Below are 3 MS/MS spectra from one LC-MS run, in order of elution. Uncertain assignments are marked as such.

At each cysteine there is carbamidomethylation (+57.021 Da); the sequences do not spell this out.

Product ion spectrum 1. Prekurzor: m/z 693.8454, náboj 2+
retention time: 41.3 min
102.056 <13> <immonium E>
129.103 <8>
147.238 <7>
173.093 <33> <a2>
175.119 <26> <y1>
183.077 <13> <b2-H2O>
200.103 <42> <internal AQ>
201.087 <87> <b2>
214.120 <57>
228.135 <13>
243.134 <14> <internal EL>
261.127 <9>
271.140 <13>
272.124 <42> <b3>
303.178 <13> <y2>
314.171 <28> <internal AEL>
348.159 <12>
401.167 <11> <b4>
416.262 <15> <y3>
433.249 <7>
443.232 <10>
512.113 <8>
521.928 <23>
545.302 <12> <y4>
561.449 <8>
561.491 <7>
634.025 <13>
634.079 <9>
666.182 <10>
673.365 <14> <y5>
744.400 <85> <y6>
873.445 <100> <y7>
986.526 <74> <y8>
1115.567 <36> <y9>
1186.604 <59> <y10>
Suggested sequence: AQ[Deamidated]AELEAQELQR (confidence 0.95)
Matched intensity: 77%
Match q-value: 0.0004
Taxon: Mus musculus
Order not fixed by the main ion series: A1-Q2

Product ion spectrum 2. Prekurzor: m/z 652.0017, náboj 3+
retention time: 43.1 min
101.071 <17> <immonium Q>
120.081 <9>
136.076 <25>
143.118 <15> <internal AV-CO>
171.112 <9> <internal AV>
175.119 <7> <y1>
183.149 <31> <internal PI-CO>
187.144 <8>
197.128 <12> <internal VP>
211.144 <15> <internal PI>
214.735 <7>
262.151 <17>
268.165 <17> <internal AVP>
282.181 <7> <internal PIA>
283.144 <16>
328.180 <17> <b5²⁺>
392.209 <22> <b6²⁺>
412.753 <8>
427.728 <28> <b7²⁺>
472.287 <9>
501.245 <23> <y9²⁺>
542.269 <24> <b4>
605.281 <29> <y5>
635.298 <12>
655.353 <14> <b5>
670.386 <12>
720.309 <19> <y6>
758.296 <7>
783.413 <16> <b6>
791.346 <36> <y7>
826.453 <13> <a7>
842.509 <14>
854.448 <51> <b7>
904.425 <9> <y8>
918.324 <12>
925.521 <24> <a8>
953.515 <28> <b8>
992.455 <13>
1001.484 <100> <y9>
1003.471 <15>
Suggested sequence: RQEQIQAVPIAN[Deamidated]CQAAR (confidence 0.98)
Matched intensity: 76%
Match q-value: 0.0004
Taxon: Mus musculus
Order not fixed by the main ion series: R1-Q4, C13-A16

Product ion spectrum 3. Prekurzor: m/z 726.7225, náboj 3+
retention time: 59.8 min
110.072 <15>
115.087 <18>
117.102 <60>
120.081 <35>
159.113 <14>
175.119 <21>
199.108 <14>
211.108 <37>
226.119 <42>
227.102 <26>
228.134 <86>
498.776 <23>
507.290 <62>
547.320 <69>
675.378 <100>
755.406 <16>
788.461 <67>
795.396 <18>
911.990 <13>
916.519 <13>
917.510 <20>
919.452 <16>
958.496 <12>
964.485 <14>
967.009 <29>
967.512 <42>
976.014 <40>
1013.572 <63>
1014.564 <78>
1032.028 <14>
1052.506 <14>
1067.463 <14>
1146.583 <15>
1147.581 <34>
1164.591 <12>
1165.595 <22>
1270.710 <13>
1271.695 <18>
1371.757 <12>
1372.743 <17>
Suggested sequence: unknown

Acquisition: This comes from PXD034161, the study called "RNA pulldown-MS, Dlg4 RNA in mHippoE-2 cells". The sample was sourced from Mus musculus. The sample: strain: mHippoE-2; material: hippocampal cell line lysate; extract: RNA pulldown, streptavidin-agarose, biotin elution. Proteolysis was carried out with trypsin. Tandem mass spectra were obtained on Q Exactive HF.